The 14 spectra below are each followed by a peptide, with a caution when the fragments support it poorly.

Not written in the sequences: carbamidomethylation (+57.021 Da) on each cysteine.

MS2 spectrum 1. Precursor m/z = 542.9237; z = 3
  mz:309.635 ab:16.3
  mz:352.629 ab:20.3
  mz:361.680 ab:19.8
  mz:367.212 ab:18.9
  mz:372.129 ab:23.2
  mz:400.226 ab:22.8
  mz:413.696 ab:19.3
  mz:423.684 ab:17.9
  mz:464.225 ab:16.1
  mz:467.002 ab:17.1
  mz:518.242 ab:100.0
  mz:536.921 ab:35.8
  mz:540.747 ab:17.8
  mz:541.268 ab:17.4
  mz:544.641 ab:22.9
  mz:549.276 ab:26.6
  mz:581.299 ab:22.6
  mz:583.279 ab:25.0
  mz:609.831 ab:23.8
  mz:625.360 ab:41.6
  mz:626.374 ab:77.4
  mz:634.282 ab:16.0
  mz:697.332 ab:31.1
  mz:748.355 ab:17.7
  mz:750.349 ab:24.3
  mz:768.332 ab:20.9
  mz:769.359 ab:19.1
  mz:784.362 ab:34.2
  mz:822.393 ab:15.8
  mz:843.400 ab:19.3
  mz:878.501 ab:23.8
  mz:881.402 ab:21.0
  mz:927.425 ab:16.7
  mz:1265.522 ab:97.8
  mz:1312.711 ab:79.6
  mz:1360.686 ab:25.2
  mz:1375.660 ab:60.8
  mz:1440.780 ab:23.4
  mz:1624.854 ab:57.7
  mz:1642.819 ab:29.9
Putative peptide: GHSSLTNSPLDPNCK
Estimated confidence: 90%
Bonds covered: 5 of 14; Taxon: Mus musculus
Fragment ions:
518.242	y4
843.400	y7
583.279	b6
697.332	b7
784.362	b8
881.402	b9
413.696	y7-NH3(2+)
464.225	b5-H2O
536.921	p-H2O(3+)

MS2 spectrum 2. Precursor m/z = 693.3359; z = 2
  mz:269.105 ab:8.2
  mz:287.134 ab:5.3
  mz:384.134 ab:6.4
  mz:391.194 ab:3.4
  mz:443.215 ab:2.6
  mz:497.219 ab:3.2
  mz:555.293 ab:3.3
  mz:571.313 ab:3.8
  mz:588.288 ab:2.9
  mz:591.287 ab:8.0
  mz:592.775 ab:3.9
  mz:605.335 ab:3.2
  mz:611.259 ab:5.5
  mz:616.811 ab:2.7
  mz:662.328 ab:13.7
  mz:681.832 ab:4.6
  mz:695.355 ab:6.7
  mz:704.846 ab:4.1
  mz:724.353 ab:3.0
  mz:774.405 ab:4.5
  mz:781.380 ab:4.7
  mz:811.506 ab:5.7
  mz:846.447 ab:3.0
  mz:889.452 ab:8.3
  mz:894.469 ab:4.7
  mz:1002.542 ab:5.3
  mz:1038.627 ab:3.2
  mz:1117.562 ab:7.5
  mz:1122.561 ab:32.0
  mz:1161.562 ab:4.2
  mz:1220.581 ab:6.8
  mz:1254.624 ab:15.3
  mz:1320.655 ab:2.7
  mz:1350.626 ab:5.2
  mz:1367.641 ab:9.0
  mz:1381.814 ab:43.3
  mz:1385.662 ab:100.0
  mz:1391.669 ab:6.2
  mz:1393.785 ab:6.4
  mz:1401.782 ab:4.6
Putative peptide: MHDLNIAMDGLR
Estimated confidence: 85%
Other possibilities: MHDLNLAMDGLR 10%
Bonds covered: 7 of 11
Fragment ions under the best match:
591.287	y5
662.328	y6
889.452	y8
1002.542	y9
1117.562	y10
1254.624	y11
269.105	b2
384.134	b3
497.219	b4
611.259	b5
724.353	b6
1385.662	p

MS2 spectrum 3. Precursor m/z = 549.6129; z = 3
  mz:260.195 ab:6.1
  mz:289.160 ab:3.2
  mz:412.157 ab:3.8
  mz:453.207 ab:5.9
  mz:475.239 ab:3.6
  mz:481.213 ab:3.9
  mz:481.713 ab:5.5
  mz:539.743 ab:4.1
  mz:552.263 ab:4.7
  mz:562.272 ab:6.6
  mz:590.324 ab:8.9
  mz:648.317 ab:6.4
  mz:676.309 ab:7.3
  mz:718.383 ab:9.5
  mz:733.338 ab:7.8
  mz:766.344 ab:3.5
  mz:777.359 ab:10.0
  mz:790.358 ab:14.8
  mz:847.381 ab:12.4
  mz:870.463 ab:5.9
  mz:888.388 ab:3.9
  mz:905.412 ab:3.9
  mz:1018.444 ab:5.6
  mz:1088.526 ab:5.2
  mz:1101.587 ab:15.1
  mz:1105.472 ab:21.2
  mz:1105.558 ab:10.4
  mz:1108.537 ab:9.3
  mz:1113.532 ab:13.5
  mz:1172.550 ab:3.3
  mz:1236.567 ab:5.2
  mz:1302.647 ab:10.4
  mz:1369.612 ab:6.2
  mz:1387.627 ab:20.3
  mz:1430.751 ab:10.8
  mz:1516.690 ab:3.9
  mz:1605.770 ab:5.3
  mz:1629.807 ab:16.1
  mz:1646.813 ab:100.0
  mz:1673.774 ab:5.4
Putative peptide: TDKKPTAQEDSADLK
Estimated confidence: 90%
Bonds covered: 6 of 14; Taxon: Mus musculus
Fragment ions:
260.195	y2
648.317	y6
777.359	y7
905.412	y8
1302.647	y12
1430.751	y13
870.463	b8
1387.627	b13
888.388	y8-NH3
1369.612	b13-H2O
1646.813	p

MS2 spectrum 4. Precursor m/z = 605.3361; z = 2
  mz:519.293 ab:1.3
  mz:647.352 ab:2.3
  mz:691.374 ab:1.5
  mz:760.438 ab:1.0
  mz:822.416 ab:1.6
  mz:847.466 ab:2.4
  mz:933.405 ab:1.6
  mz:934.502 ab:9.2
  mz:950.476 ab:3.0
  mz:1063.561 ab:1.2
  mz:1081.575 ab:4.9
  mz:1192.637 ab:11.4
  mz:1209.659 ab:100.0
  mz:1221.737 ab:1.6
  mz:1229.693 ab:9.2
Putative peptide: KFSSIQMQLK
Estimated confidence: 99%
Bonds covered: 9 of 9
Fragment ions:
519.293	y4
647.352	y5
760.438	y6
847.466	y7
934.502	y8
1081.575	y9
691.374	b6
822.416	b7
950.476	b8
1063.561	b9
1209.659	p

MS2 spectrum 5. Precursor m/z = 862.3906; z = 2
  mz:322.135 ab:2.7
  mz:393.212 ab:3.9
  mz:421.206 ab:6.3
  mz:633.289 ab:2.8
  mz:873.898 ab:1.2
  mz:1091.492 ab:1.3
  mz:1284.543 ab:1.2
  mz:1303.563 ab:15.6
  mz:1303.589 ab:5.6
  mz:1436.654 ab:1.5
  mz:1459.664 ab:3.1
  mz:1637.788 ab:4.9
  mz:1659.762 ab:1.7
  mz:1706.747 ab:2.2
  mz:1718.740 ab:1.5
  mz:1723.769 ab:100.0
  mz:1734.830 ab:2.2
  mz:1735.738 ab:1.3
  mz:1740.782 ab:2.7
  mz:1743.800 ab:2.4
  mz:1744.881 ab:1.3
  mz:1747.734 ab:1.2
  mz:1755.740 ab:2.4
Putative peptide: TYGVPDPSNTGQM(+15.99)GGAR
Estimated confidence: 90%
Bonds covered: 4 of 16; Taxon: Mus musculus
Fragment ions:
1091.492	y11
1303.563	y13
1459.664	y15
322.135	b3
421.206	b4
633.289	b6
393.212	a4
1723.769	p

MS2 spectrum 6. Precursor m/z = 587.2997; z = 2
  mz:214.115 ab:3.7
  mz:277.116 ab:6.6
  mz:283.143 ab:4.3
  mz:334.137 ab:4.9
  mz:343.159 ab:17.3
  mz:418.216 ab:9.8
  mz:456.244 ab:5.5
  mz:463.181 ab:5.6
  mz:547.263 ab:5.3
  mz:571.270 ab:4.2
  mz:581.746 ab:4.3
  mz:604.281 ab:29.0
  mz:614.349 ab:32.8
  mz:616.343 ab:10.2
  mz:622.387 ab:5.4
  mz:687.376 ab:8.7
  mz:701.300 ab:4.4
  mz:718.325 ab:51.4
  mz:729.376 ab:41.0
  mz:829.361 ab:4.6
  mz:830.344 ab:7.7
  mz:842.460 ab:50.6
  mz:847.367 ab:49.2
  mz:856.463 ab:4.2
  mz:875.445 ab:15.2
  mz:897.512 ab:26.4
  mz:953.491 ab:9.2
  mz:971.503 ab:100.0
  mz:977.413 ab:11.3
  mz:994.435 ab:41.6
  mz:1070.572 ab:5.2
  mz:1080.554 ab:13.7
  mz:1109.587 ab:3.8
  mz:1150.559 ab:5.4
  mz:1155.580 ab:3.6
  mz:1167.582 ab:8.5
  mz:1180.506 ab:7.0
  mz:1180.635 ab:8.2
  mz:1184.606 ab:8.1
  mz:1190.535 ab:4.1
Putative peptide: M(+15.99)EPLASSPLGR
Estimated confidence: 90%
Bonds covered: 4 of 10; Taxon: Mus musculus
Fragment ions:
616.343	y6
687.376	y7
897.512	y9
829.361	b8

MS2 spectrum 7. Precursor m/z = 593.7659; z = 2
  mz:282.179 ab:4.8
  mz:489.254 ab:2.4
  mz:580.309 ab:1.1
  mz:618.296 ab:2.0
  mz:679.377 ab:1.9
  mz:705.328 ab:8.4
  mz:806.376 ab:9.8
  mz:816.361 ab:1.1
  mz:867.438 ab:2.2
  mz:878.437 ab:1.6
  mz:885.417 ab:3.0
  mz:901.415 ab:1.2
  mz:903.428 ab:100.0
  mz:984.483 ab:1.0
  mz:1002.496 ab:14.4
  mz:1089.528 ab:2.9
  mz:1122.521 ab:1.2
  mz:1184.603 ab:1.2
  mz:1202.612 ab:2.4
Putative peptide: DGM(+15.99)GMVEYLR
Estimated confidence: 85%
Other possibilities: DGMGM(+15.99)VEYLR 5%
Bonds covered: 3 of 9; Taxon: Mus musculus
Fragment ions under the best match:
580.309	y4
679.377	y5
867.438	y7

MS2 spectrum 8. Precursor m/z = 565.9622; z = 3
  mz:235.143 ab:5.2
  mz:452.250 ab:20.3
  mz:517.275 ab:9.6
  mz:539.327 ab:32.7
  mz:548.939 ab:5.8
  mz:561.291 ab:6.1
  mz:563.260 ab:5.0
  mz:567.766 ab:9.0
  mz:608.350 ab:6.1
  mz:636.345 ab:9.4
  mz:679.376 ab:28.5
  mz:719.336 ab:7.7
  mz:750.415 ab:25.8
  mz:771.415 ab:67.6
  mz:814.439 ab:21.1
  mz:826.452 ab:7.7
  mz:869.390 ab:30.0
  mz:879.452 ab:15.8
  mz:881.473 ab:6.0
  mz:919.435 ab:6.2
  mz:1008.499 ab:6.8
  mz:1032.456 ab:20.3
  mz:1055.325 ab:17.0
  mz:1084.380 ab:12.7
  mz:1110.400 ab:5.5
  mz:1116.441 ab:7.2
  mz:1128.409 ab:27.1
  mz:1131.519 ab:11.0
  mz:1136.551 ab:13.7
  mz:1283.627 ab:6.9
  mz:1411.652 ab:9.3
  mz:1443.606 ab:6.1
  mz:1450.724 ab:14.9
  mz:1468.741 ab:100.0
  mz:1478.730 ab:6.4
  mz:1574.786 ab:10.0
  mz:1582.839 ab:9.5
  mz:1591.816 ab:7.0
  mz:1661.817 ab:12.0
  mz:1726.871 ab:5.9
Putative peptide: NIGKFQEEANIYAAK
Estimated confidence: 65%
Other possibilities: NIGKFQEEANLYAAK 30%
Fragment ions under the best match:
452.250	y4
679.376	y6
750.415	y7
879.452	y8
1008.499	y9
1136.551	y10
1283.627	y11
1468.741	y13
1478.730	b13
1450.724	y13-H2O

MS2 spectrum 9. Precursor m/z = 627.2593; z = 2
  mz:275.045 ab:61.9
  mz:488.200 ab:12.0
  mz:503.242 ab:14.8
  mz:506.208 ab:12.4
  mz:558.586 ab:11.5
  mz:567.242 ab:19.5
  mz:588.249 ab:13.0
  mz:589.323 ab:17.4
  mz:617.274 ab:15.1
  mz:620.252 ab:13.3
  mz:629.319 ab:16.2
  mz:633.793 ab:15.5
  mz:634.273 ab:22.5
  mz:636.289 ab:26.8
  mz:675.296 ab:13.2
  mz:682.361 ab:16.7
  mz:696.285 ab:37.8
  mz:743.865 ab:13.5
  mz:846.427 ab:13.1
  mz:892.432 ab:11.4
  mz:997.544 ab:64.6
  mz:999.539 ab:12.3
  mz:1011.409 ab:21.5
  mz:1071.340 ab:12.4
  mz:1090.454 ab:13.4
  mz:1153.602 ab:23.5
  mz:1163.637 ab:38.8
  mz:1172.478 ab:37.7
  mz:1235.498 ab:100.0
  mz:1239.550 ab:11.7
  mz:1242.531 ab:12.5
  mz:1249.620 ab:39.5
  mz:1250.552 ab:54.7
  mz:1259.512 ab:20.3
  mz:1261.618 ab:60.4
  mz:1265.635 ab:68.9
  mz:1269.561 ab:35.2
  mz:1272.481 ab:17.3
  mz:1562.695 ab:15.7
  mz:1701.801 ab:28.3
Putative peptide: QNWEEADSM(+15.99)K
Estimated confidence: 90%
Bonds covered: 3 of 9; Taxon: Mus musculus
Fragment ions:
567.242	y5
696.285	y6
1011.409	y8
506.208	y8(2+)
503.242	y5-CH4SO

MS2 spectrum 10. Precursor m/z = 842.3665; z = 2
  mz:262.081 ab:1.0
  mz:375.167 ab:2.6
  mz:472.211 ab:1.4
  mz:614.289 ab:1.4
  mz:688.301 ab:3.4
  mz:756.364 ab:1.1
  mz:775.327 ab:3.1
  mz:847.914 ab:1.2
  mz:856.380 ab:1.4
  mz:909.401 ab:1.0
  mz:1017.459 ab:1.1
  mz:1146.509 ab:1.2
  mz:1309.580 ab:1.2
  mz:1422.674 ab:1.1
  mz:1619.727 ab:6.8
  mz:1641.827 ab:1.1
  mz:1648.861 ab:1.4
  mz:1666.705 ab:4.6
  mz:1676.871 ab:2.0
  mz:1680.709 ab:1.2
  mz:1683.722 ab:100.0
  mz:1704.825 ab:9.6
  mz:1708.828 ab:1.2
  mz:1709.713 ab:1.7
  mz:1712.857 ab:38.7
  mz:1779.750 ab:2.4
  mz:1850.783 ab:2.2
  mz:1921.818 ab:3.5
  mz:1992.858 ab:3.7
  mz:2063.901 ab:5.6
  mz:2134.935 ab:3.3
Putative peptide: NM(+15.99)LYEELSSSHSDR
Estimated confidence: 90%
Bonds covered: 6 of 13; Taxon: Mus musculus
Fragment ions:
688.301	y6
775.327	y7
1017.459	y9
1146.509	y10
1309.580	y11
1422.674	y12
262.081	b2
375.167	b3
909.401	b7
1683.722	p

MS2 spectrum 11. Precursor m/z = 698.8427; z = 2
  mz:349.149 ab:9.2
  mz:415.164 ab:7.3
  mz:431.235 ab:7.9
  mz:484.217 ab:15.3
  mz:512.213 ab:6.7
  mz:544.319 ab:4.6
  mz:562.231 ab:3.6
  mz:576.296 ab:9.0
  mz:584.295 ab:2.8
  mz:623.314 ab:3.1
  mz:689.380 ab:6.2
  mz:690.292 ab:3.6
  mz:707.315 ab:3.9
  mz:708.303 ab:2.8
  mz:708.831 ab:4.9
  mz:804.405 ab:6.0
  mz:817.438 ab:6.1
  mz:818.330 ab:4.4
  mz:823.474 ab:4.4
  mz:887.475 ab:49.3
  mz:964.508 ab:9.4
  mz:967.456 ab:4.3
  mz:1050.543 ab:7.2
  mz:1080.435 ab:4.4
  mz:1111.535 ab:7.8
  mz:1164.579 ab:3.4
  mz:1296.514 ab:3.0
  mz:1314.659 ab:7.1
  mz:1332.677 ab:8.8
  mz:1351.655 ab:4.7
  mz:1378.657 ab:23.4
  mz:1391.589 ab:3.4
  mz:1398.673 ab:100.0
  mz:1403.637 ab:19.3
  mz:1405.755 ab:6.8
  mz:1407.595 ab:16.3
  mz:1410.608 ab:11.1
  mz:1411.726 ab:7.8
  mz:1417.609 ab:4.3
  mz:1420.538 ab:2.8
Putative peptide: EGVM(+15.99)FQIEQATK
Estimated confidence: 90%
Bonds covered: 5 of 11; Taxon: Mus musculus
Fragment ions:
576.296	y5
689.380	y6
817.438	y7
964.508	y8
1111.535	y9
708.303	b6
415.164	b4-H2O
562.231	b5-H2O
690.292	b6-H2O

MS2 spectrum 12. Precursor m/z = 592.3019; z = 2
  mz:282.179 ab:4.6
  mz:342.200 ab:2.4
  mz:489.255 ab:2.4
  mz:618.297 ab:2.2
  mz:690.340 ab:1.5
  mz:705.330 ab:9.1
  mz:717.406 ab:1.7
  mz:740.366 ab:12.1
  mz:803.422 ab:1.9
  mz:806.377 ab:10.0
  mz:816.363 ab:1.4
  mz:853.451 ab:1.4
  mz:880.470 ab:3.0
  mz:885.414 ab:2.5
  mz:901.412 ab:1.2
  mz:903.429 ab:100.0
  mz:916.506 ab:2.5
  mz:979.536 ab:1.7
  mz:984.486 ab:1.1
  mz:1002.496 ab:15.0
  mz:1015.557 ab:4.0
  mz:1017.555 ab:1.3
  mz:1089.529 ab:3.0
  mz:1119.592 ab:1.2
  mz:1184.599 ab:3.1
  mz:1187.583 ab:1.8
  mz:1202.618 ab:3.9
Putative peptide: GM(+15.99)VYMVQALR
Estimated confidence: 90%
Bonds covered: 3 of 9; Taxon: Mus musculus
Fragment ions:
717.406	y6
880.470	y7
979.536	y8

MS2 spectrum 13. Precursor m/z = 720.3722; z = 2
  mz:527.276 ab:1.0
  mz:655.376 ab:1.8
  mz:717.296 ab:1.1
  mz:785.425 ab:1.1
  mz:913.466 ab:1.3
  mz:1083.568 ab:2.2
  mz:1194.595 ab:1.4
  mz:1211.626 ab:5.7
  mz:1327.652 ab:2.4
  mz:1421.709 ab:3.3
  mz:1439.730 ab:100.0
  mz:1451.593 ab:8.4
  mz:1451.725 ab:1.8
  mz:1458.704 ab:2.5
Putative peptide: IDQGLEEPGKEPK
Estimated confidence: 90%
Bonds covered: 4 of 12; Taxon: Mus musculus
Fragment ions:
655.376	y6
913.466	y8
1083.568	y10
1211.626	y11
527.276	b5
1194.595	y11-NH3
1439.730	p

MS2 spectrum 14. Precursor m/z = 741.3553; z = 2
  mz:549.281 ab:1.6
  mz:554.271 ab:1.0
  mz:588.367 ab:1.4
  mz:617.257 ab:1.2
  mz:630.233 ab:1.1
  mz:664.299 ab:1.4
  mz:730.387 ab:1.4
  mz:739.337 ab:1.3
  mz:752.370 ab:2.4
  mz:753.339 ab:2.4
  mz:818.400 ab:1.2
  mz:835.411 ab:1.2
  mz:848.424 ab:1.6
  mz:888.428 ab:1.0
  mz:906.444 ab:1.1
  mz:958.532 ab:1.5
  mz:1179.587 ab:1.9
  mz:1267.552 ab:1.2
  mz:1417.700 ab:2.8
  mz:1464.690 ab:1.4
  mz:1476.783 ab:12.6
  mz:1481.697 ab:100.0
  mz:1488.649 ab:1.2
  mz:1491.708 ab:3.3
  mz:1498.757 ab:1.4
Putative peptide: DKFNEALDIM(+15.99)NR
Estimated confidence: 90%
Bonds covered: 3 of 11; Taxon: Mus musculus
Fragment ions:
549.281	y4
664.299	y5
848.424	y7
818.400	b7
617.257	b5-NH3
1481.697	p

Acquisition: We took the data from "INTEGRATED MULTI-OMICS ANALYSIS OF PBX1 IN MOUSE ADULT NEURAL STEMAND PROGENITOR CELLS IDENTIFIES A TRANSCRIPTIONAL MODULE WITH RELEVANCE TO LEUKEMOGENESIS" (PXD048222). The origin of the sample is Mus musculus. Digest: trypsin. Source instrument: timsTOF Pro 2. Charge deconvolution was applied to those fragments whose charge was readable.